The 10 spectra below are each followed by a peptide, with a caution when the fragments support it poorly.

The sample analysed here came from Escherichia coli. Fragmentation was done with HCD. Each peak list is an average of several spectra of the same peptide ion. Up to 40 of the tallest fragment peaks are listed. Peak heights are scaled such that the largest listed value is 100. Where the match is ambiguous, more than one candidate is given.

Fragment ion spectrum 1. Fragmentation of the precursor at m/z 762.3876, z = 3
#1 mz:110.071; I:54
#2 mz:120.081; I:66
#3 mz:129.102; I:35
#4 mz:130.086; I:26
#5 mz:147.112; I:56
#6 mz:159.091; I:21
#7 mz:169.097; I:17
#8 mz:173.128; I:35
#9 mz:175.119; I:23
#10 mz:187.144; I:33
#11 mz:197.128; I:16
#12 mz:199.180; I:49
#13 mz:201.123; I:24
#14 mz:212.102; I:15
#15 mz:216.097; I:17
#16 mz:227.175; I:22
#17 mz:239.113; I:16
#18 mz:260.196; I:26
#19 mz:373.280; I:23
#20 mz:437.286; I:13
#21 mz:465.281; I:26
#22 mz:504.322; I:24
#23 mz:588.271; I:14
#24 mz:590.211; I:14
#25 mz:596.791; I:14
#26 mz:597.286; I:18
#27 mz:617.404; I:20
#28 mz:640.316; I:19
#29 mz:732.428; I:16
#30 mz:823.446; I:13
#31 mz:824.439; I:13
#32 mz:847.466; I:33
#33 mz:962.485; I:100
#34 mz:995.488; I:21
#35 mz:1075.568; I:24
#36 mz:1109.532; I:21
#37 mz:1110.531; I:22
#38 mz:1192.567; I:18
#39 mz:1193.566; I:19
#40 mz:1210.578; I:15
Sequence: IITHPNFN[Deamidated]GNTLDN[Deamidated]DIMLIK
Probability: 85%
Could also be: IITHPN[Deamidated]FNGNTLDN[Deamidated]DIMLIK (10%)
Too few site-determining ions to place the modification firmly.
Explained peaks (first sequence):
147.112: y1
260.196: y2
373.280: y3
187.144: y3^2+
504.322: y4
617.404: y5
732.428: y6
962.485: y8
1075.568: y9
227.175: b2
465.281: b4
823.446: b7
995.488: b9
1109.532: b10
1210.578: b11
129.102: y1-18
130.086: y1-17
1192.567: b11-18
1193.566: b11-17
596.791: b11-18^2+
597.286: b11-17^2+
199.180: a2
437.286: a4
212.102: int PN
216.097: int NT
239.113: int TH
110.071: H immonium
120.081: F immonium
824.439: b7 isotope
1110.531: b10 isotope

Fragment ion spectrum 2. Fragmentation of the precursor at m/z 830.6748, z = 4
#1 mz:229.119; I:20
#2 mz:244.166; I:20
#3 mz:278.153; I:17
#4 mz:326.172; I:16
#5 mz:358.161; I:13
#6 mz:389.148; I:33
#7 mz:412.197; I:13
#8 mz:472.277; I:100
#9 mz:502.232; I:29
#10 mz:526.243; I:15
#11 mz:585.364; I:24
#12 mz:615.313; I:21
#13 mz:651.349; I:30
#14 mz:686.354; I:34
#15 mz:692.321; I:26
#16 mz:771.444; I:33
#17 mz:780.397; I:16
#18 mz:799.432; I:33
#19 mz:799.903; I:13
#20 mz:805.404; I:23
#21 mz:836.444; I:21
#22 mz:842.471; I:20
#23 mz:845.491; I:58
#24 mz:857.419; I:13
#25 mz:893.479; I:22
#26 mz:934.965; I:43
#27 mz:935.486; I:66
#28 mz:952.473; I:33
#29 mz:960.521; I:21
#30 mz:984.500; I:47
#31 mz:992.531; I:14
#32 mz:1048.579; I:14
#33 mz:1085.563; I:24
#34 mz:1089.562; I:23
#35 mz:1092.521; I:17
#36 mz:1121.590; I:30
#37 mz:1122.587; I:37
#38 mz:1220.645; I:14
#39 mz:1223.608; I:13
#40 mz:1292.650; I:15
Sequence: IIAC[Carbamidomethyl]DLLPMDPIVGVDFLQGDFRDELVMK
Probability: 60%
Explained peaks:
278.153: y2
934.965: y16^2+
984.500: y17^2+
1089.562: y19^2+
686.354: b6
799.432: b7
771.444: a7

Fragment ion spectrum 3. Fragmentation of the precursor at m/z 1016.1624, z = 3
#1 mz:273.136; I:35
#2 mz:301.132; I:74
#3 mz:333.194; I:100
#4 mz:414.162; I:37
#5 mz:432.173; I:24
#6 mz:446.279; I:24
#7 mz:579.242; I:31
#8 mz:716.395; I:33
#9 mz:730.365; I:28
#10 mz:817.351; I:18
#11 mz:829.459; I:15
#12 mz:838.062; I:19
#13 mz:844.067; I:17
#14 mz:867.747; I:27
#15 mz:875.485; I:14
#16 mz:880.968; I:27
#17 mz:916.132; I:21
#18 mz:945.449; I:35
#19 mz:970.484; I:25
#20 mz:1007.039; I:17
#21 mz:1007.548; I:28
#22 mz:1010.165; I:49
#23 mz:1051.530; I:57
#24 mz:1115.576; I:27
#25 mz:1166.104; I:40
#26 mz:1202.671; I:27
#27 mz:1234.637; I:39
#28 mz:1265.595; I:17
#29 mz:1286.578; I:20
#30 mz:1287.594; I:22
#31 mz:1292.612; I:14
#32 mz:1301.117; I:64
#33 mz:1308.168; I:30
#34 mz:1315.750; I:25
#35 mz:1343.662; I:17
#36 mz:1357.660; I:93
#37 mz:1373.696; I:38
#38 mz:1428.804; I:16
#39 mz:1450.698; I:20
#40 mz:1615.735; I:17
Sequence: HYMFHTKPEDLTDSERQEITAALWK
Probability: 99%
Explained peaks:
333.194: y2
446.279: y3
716.395: y12^2+
880.968: y15^2+
1051.530: y18^2+
1115.576: y19^2+
1166.104: y20^2+
1234.637: y21^2+
1308.168: y22^2+
1373.696: y23^2+
916.132: y23^3+
970.484: y24^3+
301.132: b2
432.173: b3
579.242: b4
817.351: b6
945.449: b7
1286.578: b10
1615.735: b13
1265.595: b21^2+
1301.117: b22^2+
1357.660: b23^2+
1450.698: b24^2+
414.162: b3-18
1292.612: b22-17^2+
273.136: a2
1010.165: precursor-18^3+
1287.594: b10 isotope

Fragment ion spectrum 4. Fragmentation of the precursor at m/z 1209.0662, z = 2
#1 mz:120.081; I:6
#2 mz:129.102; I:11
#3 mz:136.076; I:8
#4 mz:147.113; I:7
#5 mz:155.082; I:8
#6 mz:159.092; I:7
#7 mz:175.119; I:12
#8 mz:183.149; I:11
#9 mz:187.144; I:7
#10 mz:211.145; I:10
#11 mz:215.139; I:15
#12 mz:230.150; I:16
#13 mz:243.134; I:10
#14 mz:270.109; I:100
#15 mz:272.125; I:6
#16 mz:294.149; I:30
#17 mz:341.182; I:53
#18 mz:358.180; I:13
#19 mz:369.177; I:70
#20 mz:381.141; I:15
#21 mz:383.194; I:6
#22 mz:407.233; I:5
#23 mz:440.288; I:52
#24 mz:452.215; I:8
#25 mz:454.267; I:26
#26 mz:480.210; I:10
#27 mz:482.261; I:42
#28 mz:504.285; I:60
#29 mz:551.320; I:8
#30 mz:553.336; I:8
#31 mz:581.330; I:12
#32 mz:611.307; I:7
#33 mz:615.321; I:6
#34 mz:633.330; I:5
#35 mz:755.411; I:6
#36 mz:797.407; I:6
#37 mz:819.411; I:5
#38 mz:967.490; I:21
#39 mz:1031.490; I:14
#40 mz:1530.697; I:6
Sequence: IEPGDVLVTDMTDPDWEPIM[Oxidation]K
Probability: 90%
Explained peaks:
147.113: y1
294.149: y2
407.233: y3
504.285: y4
633.330: y5
819.411: y6
1031.490: y8
243.134: b2
611.307: b6
129.102: y1-18
230.150: y2-64
440.288: y4-64
615.321: y5-18
755.411: y6-64
967.490: y8-64
1530.697: y13-64
215.139: a2
270.109: int PGD
272.125: int GDV
358.180: int PIM[Oxidation]
369.177: int PGDV
482.261: int PGDVL
581.330: int PGDVLV
159.092: W immonium

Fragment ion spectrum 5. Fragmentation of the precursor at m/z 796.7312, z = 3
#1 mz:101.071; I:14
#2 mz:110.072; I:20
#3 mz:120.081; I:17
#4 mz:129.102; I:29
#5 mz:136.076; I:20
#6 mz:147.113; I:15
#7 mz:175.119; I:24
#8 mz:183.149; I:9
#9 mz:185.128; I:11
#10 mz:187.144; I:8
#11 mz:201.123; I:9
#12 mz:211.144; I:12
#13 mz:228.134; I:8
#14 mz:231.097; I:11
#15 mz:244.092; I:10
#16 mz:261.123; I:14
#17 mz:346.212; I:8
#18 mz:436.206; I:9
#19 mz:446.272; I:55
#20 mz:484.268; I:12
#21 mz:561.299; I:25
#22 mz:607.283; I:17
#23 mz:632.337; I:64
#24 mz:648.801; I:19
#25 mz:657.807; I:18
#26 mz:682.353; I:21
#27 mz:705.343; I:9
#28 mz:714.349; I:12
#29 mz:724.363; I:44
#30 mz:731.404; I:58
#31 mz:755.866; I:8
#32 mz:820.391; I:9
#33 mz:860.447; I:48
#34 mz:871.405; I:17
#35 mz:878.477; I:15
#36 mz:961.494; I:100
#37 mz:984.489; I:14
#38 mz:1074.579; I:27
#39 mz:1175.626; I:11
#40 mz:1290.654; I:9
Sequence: KFAHSN[Deamidated]GQLNDTLTEVADGTLR
Probability: 99%
Explained peaks:
175.119: y1
446.272: y4
561.299: y5
632.337: y6
731.404: y7
860.447: y8
961.494: y9
1074.579: y10
1175.626: y11
1290.654: y12
484.268: b4
871.405: b8
436.206: b8^2+
984.489: b9
607.283: b11^2+
657.807: b12^2+
714.349: b13^2+
648.801: b12-18^2+
705.343: b13-18^2+
755.866: b14-18^2+
820.391: b15-18^2+
228.134: int LN
231.097: int TE
244.092: int ADG
101.071: Q immonium
110.072: H immonium
120.081: F immonium

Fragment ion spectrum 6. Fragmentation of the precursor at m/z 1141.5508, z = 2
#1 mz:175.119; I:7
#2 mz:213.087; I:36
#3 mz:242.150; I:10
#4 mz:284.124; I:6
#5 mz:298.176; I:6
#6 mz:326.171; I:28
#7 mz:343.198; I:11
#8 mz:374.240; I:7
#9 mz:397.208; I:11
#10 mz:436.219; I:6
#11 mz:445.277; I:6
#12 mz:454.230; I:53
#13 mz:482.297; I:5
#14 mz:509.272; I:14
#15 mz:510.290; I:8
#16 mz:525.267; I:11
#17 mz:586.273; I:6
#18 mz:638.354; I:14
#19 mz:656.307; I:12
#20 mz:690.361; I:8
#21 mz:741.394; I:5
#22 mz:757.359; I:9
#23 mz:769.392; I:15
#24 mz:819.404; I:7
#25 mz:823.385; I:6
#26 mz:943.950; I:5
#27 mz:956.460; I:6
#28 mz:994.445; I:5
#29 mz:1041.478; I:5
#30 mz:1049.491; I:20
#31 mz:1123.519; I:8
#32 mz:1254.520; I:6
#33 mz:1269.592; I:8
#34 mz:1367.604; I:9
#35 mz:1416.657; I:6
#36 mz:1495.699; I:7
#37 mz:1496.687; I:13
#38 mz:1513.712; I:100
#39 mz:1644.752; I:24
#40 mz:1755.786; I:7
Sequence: IAPDLQMPFEPSHENMANLK
Probability: 99%
Explained peaks:
374.240: y3
445.277: y4
690.361: y6
819.404: y7
956.460: y8
1269.592: y11
1416.657: y12
1513.712: y13
757.359: y13^2+
1644.752: y14
1049.491: y18^2+
397.208: b4
510.290: b5
638.354: b6
769.392: b7
1123.519: y10-17
1495.699: y13-18
1496.687: y13-17
1755.786: y15-17
482.297: a5
741.394: a7
213.087: int PD
242.150: int LQ
284.124: int APD
326.171: int PDL
454.230: int PDLQ

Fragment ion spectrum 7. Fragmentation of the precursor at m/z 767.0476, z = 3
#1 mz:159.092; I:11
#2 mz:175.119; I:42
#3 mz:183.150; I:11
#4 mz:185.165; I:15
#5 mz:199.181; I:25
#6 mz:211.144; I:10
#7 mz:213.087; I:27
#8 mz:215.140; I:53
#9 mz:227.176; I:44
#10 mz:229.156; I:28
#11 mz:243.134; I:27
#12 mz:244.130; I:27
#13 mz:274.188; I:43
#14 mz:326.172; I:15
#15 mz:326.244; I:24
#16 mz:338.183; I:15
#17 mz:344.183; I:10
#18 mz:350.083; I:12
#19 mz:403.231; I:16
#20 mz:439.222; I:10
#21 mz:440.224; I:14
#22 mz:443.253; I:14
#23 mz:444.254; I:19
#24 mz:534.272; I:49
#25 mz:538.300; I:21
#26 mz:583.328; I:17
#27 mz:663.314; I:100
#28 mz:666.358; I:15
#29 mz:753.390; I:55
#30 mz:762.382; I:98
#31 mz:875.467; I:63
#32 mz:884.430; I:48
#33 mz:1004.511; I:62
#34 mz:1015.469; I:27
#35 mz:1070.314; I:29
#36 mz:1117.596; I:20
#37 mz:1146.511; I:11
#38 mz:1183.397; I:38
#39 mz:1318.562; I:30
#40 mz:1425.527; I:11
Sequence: ILVIGPSWVGDM[Oxidation]MMSQSLYR
Probability: 45%
Could also be: ILVIGPSW[Oxidation]VGDMMMSQSLYR (40%)
Too few site-determining ions to place the modification firmly.
Explained peaks (first sequence):
175.119: y1
338.183: y2
538.300: y4
666.358: y5
753.390: y6
884.430: y7
1015.469: y8
227.176: b2
326.244: b3
199.181: a2
159.092: W immonium

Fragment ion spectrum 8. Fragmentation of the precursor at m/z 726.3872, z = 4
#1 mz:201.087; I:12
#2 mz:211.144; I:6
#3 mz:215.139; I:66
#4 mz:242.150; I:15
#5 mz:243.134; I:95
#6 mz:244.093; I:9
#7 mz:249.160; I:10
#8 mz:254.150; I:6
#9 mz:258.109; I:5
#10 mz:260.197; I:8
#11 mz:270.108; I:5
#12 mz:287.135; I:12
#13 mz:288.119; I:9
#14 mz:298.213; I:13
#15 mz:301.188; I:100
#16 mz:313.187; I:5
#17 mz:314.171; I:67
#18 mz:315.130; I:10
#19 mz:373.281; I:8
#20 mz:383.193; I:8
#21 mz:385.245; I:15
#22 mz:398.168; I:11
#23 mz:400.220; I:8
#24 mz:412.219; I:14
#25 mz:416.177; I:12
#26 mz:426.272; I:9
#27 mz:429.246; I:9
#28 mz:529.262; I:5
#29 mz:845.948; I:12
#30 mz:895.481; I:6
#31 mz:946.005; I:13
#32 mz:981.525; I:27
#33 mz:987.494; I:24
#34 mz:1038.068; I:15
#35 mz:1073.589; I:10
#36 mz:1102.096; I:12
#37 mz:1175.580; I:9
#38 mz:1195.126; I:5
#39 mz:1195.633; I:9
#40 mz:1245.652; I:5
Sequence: IEAVTGEGAIATVHADSDRLSEVAHLLK
Probability: 90%
Explained peaks:
260.197: y2
373.281: y3
845.948: y15^2+
895.481: y16^2+
946.005: y17^2+
981.525: y18^2+
1038.068: y19^2+
1073.589: y20^2+
1102.096: y21^2+
1195.126: y23^2+
1245.652: y24^2+
243.134: b2
314.171: b3
215.139: a2
201.087: int EA
242.150: int GAI
244.093: int GEG
258.109: int EGA
270.108: int TGE-18
288.119: int TGE
313.187: int GAIA
315.130: int GEGA
385.245: int IATV
1195.633: y23^2+ isotope

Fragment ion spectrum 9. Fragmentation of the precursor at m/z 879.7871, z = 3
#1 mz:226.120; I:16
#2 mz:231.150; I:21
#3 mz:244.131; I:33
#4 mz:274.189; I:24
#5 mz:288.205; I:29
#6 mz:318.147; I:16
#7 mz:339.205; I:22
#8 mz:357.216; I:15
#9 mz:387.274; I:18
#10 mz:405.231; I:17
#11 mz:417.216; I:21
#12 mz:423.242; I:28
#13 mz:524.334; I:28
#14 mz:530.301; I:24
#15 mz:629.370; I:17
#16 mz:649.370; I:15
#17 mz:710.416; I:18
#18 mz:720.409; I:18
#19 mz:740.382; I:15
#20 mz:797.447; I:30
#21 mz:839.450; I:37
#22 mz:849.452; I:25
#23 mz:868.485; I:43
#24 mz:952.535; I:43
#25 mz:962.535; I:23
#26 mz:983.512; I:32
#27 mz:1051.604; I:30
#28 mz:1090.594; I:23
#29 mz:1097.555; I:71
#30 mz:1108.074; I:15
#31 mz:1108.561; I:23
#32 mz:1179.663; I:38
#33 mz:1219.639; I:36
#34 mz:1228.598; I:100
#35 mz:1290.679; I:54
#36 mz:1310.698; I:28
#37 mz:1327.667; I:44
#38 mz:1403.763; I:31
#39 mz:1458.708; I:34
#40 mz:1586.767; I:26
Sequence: KFFPGYVLVQMVMNDASWHLVR
Probability: 99%
Explained peaks:
274.189: y2
387.274: y3
524.334: y4
710.416: y5
797.447: y6
868.485: y7
983.512: y8
1097.555: y9
1228.598: y10
1327.667: y11
1458.708: y12
1586.767: y13
1108.074: y19^2+
423.242: b3
740.382: b6
839.450: b7
952.535: b8
1051.604: b9
1179.663: b10
1310.698: b11
405.231: b3-18
318.147: int PGY
417.216: int PGYV
530.301: int PGYVL
629.370: int PGYVLV
1108.561: y19^2+ isotope

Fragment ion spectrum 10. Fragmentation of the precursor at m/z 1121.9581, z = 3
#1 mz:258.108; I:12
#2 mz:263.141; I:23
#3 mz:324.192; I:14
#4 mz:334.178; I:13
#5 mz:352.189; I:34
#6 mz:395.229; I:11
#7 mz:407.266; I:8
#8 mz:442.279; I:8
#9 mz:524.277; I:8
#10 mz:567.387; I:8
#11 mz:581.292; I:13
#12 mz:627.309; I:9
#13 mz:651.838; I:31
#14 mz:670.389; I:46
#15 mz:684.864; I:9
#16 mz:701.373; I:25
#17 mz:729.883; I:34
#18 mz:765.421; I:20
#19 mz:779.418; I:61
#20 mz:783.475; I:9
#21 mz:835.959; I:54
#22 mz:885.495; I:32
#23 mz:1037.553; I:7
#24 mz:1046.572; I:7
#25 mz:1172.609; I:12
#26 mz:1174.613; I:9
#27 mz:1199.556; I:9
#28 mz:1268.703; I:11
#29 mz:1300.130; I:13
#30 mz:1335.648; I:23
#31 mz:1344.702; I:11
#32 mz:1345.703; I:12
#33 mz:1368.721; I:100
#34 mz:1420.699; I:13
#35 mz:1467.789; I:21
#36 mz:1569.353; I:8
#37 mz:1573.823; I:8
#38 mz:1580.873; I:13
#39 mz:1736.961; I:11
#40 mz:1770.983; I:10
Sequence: ILPPLVSSIVEDHQVGVIVPVEEMLPVQAQK
Probability: 90%
Explained peaks:
670.389: y6
783.475: y7
1172.609: y10
1368.721: y12
684.864: y12^2+
1467.789: y13
1580.873: y14
1736.961: y16
1569.353: y29^2+
1046.572: y29^3+
407.266: int PPLV
524.277: int PVQAQ